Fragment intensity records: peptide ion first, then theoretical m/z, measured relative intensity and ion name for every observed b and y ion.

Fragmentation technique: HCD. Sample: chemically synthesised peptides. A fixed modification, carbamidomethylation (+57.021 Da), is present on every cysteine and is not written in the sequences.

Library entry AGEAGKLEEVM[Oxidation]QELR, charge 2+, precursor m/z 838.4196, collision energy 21
- 175.119/370 y1
- 258.108/190 b3
- 288.203/490 y2
- 329.146/210 b4
- 386.167/270 b5
- 417.246/70 y3
- 514.262/680 b6
- 545.304/160 y4
- 627.346/700 b7
- 645.840/300 y10(2+)
- 674.350/570 y11(2+)
- 692.340/390 y5
- 709.869/960 y12(2+)
- 756.389/440 b8
- 774.390/190 y13(2+)
- 791.408/390 y6
- 885.431/300 b9
- 920.451/510 y7
- 984.500/290 b10
- 1049.493/910 y8
- 1131.535/100 b11
- 1162.577/1000 y9
- 1347.694/130 y11
- 1388.636/260 b13
- 1501.720/130 b14

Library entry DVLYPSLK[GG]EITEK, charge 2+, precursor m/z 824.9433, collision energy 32
- 147.113/30 y1
- 215.103/610 b2
- 276.155/20 y2
- 328.187/520 b3
- 377.203/50 y3
- 490.287/40 y4
- 491.250/20 b4
- 531.295/10 y8(2+)
- 579.822/470 y9(2+)
- 619.330/70 y5
- 661.354/130 y10(2+)
- 861.468/80 y6
- 974.552/60 y7
- 1030.557/10 b8
- 1061.584/110 y8
- 1158.636/1000 y9
- 1321.700/160 y10
- 1434.784/30 y11

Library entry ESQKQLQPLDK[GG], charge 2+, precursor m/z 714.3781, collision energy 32
- 261.156/350 y1
- 301.151/10 b5(2+)
- 345.140/30 b3
- 376.183/470 y2
- 489.267/80 y3
- 586.320/1000 y4
- 601.294/120 b5
- 714.378/270 y5
- 827.462/20 y6
- 842.437/210 b7
- 939.489/20 b8
- 955.521/10 y7
- 1052.573/40 b9
- 1083.616/40 y8
- 1167.600/40 b10

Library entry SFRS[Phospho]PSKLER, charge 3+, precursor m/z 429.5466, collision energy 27
- 175.119/170 y1
- 209.126/30 y3(2+)
- 235.108/40 b2
- 273.174/170 y4(2+)
- 279.607/20 b4(2+)
- 304.162/210 y2
- 316.690/30 y5(2+)
- 365.216/760 y6(2+)
- 391.209/420 b3
- 417.246/1000 y3
- 435.697/50 b7(2+)
- 448.716/10 y7(2+)
- 492.239/30 b8(2+)
- 526.766/120 y8(2+)
- 545.341/280 y4
- 558.207/240 b4
- 600.300/70 y9(2+)
- 632.373/200 y5
- 729.425/20 y6
- 742.292/30 b6
- 870.387/10 b7

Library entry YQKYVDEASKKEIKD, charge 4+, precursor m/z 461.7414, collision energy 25
- 134.045/179 y1
- 262.140/90 y2
- 292.129/134 b2
- 306.847/45 y8(3+)
- 316.684/45 y5(2+)
- 341.682/75 b5(2+)
- 375.224/60 y3
- 380.732/30 y6(2+)
- 388.203/104 y10(3+)
- 399.195/149 b6(2+)
- 420.224/60 b3
- 421.226/45 y11(3+)
- 424.248/119 y7(2+)
- 447.566/60 b11(3+)
- 459.766/358 y8(2+)
- 463.716/45 b7(2+)
- 475.580/45 y12(3+)
- 504.266/60 y4
- 518.279/746 y13(3+)
- 524.288/328 y9(2+)
- 560.965/403 y14(3+)
- 570.974/119 b14(3+)
- 581.801/1000 y10(2+)
- 583.287/209 b4
- 631.335/164 y11(2+)
- 632.361/45 y5
- 682.356/45 b5
- 712.867/134 y12(2+)

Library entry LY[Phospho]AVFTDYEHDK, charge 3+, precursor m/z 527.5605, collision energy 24
- 147.113/80 y1
- 262.140/60 y2
- 346.156/230 y5(2+)
- 357.121/140 b2
- 399.199/90 y3
- 403.669/130 y6(2+)
- 428.158/330 b3
- 454.193/220 y7(2+)
- 527.227/490 b4
- 528.241/1000 y4
- 577.262/20 y9(2+)
- 612.780/110 y10(2+)
- 660.271/20 b10(2+)
- 674.295/270 b5
- 691.305/250 y5
- 717.784/70 b11(2+)
- 734.295/90 y11(2+)
- 775.343/20 b6
- 806.332/390 y6
- 890.370/110 b7
- 907.379/220 y7
- 1054.448/60 y8

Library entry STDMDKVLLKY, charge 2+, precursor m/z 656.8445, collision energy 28
- 182.081/160 y1
- 189.087/250 b2
- 304.114/280 b3
- 310.176/660 y2
- 423.260/150 y3
- 435.154/40 b4
- 505.291/60 y8(2+)
- 536.344/90 y4
- 550.181/130 b5
- 562.805/260 y9(2+)
- 566.308/90 b10(2+)
- 613.328/140 y10(2+)
- 635.413/60 y5
- 678.276/90 b6
- 763.508/130 y6
- 777.345/350 b7
- 878.535/170 y7
- 890.429/570 b8
- 1003.513/1000 b9
- 1009.575/140 y8
- 1124.602/260 y9
- 1131.608/40 b10

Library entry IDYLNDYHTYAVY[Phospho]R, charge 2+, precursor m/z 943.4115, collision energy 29
- 175.119/170 y1
- 229.118/110 b2
- 392.182/540 b3
- 418.149/130 y2
- 588.254/430 y4
- 691.282/450 y10(2+)
- 747.824/400 y11(2+)
- 751.317/340 y5
- 829.356/1000 y12(2+)
- 852.365/700 y6
- 886.869/480 y13(2+)
- 989.424/530 y7
- 1135.505/150 b9
- 1152.487/430 y8
- 1267.514/120 y9
- 1381.557/590 y10

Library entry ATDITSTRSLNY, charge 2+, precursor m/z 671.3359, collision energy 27
- 173.092/110 b2
- 182.081/60 y1
- 288.119/440 b3
- 296.124/140 y2
- 401.203/110 b4
- 467.235/10 b9(2+)
- 502.251/80 b5
- 527.780/10 y9(2+)
- 580.799/30 b11(2+)
- 589.283/10 b6
- 652.341/60 y5
- 753.389/120 y6
- 840.421/450 y7
- 846.432/70 b8
- 933.464/50 b9
- 941.469/1000 y8
- 1046.548/210 b10
- 1054.553/140 y9
- 1160.591/50 b11
- 1169.580/240 y10

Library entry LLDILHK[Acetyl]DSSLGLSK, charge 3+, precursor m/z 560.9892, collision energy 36
- 147.113/210 y1
- 227.175/220 b2
- 234.145/610 y2
- 342.202/270 b3
- 347.229/100 y3
- 404.250/320 y4
- 455.286/10 b4
- 488.769/10 y9(2+)
- 517.334/100 y5
- 557.299/1000 y10(2+)
- 604.366/70 y6
- 613.841/370 y11(2+)
- 670.383/150 y12(2+)
- 691.398/230 y7
- 727.896/690 y13(2+)
- 784.438/340 y14(2+)
- 806.425/390 y8
- 976.531/570 y9
- 1113.590/390 y10
- 1164.626/10 b10
- 1226.674/90 y11
- 1334.731/40 b12

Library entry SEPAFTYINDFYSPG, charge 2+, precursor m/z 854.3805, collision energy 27
- 173.092/1000 y2
- 217.082/30 b2
- 260.124/270 y3
- 314.135/20 b3
- 385.172/40 b4
- 423.187/20 y4
- 532.240/40 b5
- 633.288/40 b6
- 796.351/40 b7
- 909.435/50 b8
- 1023.478/20 b9
- 1138.505/30 b10
- 1285.573/60 b11
- 1448.637/40 b12
- 1535.669/30 b13

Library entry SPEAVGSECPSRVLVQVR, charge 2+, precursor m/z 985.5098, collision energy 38
- 175.119/910 y1
- 185.092/670 b2
- 314.135/900 b3
- 385.172/1000 b4
- 402.246/220 y3
- 484.240/230 b5
- 541.262/90 b6
- 607.345/670 y10(2+)
- 614.398/210 y5
- 713.467/210 y6
- 743.893/220 y13(2+)
- 828.946/610 y15(2+)
- 893.467/110 y16(2+)
- 941.994/80 y17(2+)